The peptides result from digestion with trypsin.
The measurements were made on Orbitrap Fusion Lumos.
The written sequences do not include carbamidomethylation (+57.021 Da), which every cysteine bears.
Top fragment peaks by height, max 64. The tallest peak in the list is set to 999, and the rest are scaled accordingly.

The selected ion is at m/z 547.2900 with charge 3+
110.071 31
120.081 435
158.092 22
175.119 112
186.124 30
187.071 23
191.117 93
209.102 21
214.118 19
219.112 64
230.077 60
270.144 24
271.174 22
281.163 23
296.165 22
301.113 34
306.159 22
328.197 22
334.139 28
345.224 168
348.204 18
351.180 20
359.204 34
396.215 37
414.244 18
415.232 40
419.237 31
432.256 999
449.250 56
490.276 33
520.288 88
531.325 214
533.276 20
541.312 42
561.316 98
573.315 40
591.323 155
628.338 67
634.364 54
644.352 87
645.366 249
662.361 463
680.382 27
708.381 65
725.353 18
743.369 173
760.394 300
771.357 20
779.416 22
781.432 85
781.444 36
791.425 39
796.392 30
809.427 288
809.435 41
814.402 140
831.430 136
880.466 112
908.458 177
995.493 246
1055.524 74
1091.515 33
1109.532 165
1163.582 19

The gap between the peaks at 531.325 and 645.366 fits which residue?
Gap: 114.041 | Match: asparagine (N) | Residue mass: 114.043

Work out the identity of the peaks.
432.256: y4, 662.361: b7, 120.081: imm F, 760.394: y7, 809.427: b8, 645.366: y6, 995.493: b10, 531.325: y5, 743.369: y7-NH3, 345.224: y3, 1109.532: b11, 591.323: b6, 814.402: y8-NH3, 831.430: y8, 175.119: y1, 880.466: b9, 561.316: int(PLHAAA), 191.117: int(AF-CO), 520.288: b5, 644.352: b7-H2O, 781.432: a8, 628.338: y6-NH3, 219.112: int(AF), 230.077: int(DN), 449.250: b4, 634.364: a7, 573.315: b6-H2O, 415.232: y4-NH3, 791.425: b8-H2O, 396.215: b8-H2O^2, 301.113: int(ADN), 1091.515: b11-H2O, 490.276: int(PLHAA), 419.237: int(PLHA), 110.071: imm H, 186.124: int(NV-CO), 334.139: int(FAD), 187.071: int(AD), 328.197: y3-NH3, 296.165: b6^2, 158.092: y1-NH3, 271.174: y2-NH3, 209.102: int(HA), 351.180: int(HAAA), 214.118: int(NV), 414.244: y4-H2O, 348.204: int(PLH)

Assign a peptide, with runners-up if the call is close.
TPLHAAAFADNVSGLR
Match probability: 99%

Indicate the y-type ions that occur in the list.
y1, y3, y4, y5, y6, y7 and y8.

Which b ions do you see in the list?
b4, b5, b6, b7, b8, b9, b10 and b11.